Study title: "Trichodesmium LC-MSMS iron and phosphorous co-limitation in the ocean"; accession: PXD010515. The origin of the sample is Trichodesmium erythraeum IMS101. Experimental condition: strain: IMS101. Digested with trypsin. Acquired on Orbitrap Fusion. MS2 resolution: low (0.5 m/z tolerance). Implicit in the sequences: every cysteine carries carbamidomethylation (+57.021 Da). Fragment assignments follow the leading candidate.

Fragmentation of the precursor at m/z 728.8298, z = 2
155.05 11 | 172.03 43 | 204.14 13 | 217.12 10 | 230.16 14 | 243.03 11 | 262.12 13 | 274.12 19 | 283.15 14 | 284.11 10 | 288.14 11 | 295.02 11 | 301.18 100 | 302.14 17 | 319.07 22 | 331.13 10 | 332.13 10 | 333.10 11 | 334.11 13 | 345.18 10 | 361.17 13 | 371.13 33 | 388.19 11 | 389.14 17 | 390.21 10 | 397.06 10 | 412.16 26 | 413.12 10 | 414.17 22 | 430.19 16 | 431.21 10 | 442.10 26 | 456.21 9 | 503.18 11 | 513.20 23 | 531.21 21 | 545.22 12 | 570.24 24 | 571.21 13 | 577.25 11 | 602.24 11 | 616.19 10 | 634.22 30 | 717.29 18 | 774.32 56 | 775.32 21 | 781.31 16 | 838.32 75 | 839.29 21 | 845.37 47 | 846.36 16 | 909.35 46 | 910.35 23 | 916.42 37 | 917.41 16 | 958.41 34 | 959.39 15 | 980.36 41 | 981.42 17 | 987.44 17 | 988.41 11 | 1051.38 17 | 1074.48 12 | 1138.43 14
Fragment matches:
ion	m/z
y2	204.14
y3	301.18
y4	430.19
y5	577.25
y6	634.22
y7	781.31
y8	838.32
y9	909.35
y10	980.36
y11	1051.38
b2	172.03
b3	319.07
y3-H2O	283.15
y4-H2O	412.16
y6-H2O	616.19
b2-NH3	155.05
b4-H2O	388.19
b4-NH3	389.14
b6-NH3	531.21
b7-NH3	602.24
y12 or b12-H2O	1138.43
y8 isotope	839.29
y9 isotope	910.35
y10 isotope	981.42
Interpretation: GNFSAAAGFGM[+15.9949]EPGK 99%
Elemental formula: C63H93N17O21S; Precursor mass error: -0.1 ppm; Explained intensity: 47%; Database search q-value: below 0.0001; Source protein: Transketolase-like (Tery_0721, Q118C1); Protein's organism: Trichodesmium erythraeum; Observed mass: 1455.645 Da